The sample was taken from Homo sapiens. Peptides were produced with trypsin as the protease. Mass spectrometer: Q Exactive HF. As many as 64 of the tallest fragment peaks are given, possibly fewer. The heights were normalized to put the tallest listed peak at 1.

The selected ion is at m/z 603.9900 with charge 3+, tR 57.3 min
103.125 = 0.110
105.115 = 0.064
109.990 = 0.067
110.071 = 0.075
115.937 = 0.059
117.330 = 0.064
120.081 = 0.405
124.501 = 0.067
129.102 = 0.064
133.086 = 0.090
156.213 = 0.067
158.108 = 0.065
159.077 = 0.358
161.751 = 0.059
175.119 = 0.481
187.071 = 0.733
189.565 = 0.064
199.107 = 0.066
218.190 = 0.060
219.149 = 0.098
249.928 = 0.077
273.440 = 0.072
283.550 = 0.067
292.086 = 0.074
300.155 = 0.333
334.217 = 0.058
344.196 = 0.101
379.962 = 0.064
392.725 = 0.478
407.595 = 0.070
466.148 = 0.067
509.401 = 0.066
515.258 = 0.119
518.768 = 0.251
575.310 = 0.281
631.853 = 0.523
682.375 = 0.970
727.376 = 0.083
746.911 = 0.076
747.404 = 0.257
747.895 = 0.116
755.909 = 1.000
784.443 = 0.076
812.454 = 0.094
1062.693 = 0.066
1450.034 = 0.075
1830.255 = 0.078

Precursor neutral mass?
1808.948 Da [(m/z − 1.00728) × 3].

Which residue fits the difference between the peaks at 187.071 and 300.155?
Observed 113.084, residue mass 113.084, matched to leucine or isoleucine (L/I).

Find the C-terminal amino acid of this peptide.
Residue: arginine (R).

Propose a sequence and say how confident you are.
DALFTILHDLRPQDR
Confidence: 99%

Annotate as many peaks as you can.
755.909 y12++, 682.375 y11++, 187.071 b2+, 631.853 y10++, 175.119 y1+, 392.725 y6++, 120.081 imm. F, 159.077 a2+, 300.155 b3+, 575.310 y9++, 747.404 y12-NH3++, 518.768 y8++, 515.258 y4+, 812.454 y13++, 746.911 y12-H2O++, 784.443 y6+, 110.071 imm. H

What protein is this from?
Inter-alpha-trypsin inhibitor heavy chain H5 (ITIH5, Q86UX2), residues 316 to 330.

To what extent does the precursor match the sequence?
Referenced to the computed m/z of 603.9917, the error is -2.8 ppm.